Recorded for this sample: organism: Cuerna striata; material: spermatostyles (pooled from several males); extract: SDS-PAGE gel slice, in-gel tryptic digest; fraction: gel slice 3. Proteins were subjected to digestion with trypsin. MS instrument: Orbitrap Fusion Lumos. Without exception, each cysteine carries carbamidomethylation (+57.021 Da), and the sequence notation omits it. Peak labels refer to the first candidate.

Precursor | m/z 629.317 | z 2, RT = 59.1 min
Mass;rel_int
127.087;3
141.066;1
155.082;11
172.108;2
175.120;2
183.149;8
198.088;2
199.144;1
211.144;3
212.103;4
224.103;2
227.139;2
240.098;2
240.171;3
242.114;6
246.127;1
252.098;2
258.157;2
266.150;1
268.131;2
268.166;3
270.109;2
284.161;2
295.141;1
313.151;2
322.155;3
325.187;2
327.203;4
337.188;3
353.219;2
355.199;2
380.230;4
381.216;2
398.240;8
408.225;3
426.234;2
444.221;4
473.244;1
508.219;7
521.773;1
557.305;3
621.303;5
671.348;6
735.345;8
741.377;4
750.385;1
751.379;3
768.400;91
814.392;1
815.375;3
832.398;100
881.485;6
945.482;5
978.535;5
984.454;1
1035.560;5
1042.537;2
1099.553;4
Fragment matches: 175.12 y1 +R, 322.16 y2 +M(+15.99), 508.22 y4 +GE, 621.30 y5 +L, 735.35 y6 +N, 832.40 y7 +P, 945.48 y8 +L, 473.24 y8++, 1042.54 y9 +P, 521.77 y9++, 1099.55 y10 +G, 313.15 b4, 426.23 b5 +L, 258.16 y2-CH4SO, 444.22 y4-CH4SO, 557.31 y5-CH4SO, 671.35 y6-CH4SO, 768.40 y7-CH4SO, 814.39 y7-H2O, 815.38 y7-NH3, 881.49 y8-CH4SO, 978.54 y9-CH4SO, 1035.56 y10-CH4SO, 141.07 b2-H2O, 198.09 b3-H2O, 295.14 b4-H2O, 408.23 b5-H2O, 398.24 a5, 127.09 GP-CO internal, 155.08 GP internal, 183.15 PL-CO internal, 211.14 PL internal, 212.10 PN internal, 224.10 SGP-H2O internal, 242.11 SGP internal, 268.17 GPL internal, 325.19 LPN internal, 355.20 SGPL internal
Best match: ASGPLPNLGEM(+15.99)R
Estimated confidence: very strong, 99%
Modified residues: oxidation on M11
Theoretical neutral mass: 1256.6183 Da
Cleavages seen: 9 of 11
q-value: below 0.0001
Precursor neutral mass: 1256.619 Da